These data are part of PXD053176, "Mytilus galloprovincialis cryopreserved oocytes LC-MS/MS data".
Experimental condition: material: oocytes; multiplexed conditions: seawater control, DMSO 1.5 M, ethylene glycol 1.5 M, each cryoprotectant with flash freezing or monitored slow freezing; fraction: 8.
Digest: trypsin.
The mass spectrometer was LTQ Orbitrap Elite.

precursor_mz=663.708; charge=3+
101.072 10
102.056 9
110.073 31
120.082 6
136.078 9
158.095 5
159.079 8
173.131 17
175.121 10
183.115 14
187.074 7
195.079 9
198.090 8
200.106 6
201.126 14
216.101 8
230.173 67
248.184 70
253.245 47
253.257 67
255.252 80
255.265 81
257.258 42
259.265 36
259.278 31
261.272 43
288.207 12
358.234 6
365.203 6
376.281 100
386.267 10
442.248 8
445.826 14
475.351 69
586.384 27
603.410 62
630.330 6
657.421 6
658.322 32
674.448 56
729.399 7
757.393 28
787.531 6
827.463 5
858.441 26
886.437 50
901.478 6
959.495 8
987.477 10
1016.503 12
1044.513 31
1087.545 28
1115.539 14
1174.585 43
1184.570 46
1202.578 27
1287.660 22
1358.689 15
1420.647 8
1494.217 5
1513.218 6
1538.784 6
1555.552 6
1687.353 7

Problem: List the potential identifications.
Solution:
1. GEVRSEVETGASLAQVK(+229.16): very likely, 90%

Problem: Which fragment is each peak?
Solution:
376.28 → y1
475.35 → y2
230.17 → intact tag
603.41 → y3
674.45 → y4
886.44 → b8
1184.57 → b12-18
1174.59 → a12
658.32 → b6
1044.51 → b10
757.39 → b7
1087.55 → a11
586.38 → y3-17
1202.58 → b12
858.44 → a8
1115.54 → b11
987.48 → b9
101.07 → Q immonium
102.06 → E immonium
159.08 → a2
198.09 → int(GAS-18)
216.10 → int(GAS)
959.50 → a9
442.25 → b4
729.40 → a7
187.07 → b2
630.33 → a6
787.53 → y5
657.42 → y4-17

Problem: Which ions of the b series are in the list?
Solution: b2, b4, b6, b7, b8, b9, b10, b11 and b12.

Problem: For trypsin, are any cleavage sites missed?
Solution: Yes; the enzyme missed 1, after R4.

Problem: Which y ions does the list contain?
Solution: y1, y2, y3, y4 and y5.

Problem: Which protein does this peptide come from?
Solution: Collagen, type VI, alpha (MGAL_10B062015, A0A8B6DPQ7), residues 253 to 269 (other genes whose proteins hold it: 1).